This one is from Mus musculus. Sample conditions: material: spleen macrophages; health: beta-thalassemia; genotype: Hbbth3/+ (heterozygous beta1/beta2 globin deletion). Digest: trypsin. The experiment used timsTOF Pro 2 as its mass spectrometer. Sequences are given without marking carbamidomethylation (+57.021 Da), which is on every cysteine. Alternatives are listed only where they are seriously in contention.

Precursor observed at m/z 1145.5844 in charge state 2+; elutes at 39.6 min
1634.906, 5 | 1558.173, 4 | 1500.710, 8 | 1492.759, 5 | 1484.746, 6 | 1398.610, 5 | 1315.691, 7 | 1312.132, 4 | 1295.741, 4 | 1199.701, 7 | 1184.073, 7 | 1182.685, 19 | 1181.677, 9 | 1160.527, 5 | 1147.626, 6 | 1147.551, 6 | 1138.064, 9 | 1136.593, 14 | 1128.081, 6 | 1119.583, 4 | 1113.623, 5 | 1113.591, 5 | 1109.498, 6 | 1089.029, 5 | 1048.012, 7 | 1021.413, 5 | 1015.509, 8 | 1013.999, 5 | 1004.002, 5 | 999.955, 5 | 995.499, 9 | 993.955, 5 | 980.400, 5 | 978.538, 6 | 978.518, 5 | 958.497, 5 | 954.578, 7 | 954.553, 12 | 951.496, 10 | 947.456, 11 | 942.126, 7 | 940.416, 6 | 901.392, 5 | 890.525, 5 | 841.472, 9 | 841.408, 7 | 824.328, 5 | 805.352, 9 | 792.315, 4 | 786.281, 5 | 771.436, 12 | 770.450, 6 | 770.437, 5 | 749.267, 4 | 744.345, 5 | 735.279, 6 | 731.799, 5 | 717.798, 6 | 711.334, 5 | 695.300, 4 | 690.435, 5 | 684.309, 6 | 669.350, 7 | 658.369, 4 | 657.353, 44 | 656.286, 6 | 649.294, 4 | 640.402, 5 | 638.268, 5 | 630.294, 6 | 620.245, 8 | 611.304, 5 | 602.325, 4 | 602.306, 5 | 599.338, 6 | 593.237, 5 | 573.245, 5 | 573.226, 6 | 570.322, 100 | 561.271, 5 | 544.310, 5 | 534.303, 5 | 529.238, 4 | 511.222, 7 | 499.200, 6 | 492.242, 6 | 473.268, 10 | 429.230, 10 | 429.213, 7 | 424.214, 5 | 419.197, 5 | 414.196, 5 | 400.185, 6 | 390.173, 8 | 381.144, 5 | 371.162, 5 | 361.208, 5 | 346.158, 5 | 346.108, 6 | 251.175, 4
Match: GFGGAM[Oxidation]TDATALNILALSPPTQK, 0.90
PTMs: oxidation on M6
Calculated mass: 2289.1675 Da
Precursor mass error: -5.8 ppm
Backbone bonds with an ion: 10 of 22
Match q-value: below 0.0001
From protein: Lysosomal acid glucosylceramidase (Gba1, P17439)
Explained peaks: y4 = 473.268; y5 = 570.322; y6 = 657.353; y7 = 770.437; y8 = 841.472; y9 = 954.553; y11 = 1181.677; b5 = 390.173; b7 = 638.268; b9 = 824.328; b12 = 1109.498; y16-H2O = 1634.906; b7-H2O = 620.245; b8-H2O = 735.279; prec-CH4SO(2+) = 1113.591; prec-H2O(2+) = 1136.593; internal-PPTQ = 424.214